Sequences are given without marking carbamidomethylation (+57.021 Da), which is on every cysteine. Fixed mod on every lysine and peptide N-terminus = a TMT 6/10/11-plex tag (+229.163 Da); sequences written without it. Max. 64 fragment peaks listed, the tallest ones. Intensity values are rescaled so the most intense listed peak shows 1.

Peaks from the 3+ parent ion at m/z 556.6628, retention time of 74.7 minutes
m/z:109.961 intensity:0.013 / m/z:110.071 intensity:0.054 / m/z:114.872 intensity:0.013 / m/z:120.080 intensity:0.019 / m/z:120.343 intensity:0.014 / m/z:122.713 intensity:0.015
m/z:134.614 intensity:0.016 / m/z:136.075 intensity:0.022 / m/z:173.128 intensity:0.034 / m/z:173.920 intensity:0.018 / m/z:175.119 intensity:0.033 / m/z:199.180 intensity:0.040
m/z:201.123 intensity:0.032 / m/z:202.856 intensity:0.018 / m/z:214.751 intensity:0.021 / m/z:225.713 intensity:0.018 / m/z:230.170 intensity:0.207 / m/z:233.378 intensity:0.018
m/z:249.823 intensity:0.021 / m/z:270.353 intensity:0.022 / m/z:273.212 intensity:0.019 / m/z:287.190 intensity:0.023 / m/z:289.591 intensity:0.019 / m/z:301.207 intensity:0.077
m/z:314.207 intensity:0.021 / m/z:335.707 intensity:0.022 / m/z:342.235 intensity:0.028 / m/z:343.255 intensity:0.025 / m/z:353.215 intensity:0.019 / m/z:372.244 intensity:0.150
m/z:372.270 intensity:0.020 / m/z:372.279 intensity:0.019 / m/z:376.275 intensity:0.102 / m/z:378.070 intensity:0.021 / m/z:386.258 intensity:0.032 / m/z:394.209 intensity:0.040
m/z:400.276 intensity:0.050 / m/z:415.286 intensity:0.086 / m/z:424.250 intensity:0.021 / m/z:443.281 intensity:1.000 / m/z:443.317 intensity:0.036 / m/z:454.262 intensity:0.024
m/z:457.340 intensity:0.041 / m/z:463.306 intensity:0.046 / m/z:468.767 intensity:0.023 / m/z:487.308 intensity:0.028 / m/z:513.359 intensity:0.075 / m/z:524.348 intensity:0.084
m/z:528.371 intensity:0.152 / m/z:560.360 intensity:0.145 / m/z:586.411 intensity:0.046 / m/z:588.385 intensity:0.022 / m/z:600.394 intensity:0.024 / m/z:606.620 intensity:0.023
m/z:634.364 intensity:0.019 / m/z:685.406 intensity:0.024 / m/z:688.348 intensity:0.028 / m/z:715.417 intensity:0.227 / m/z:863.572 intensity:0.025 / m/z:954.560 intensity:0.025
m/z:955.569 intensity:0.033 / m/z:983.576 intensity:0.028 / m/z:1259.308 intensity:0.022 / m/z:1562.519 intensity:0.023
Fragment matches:
376.275,y1+ +K
463.306,y2+ +S
560.360,y3+ +P
287.190,b1+ +G
400.276,b2+ +L
487.308,b3+ +S
600.394,b4+ +L
715.417,b5+ +D
335.707,y4-H2O++
468.767,y7-NH3++
372.279,a2+
230.170,tag ion
Top hit: GLSLDPPAQPSK
How sure: confident, 99%
Chemical formula: C69[13C]8H128N16[15N]2O22 | Calculated monoisotopic mass: 1666.9660 Da | Matched intensity: 25% | Backbone bonds with an ion: 8 of 11 | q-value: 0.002 | From protein: Multivesicular body subunit 12A (MVB12A, A0ABI8A8K5) | Location: 209-220 | Measured neutral mass: 1666.967 Da | Residues whose order the peaks leave open: P6-Q9

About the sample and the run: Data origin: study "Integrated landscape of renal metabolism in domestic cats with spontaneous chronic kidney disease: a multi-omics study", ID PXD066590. Sample organism: Felis catus. The digestion used trypsin. Note that the instrument was Orbitrap Fusion Lumos.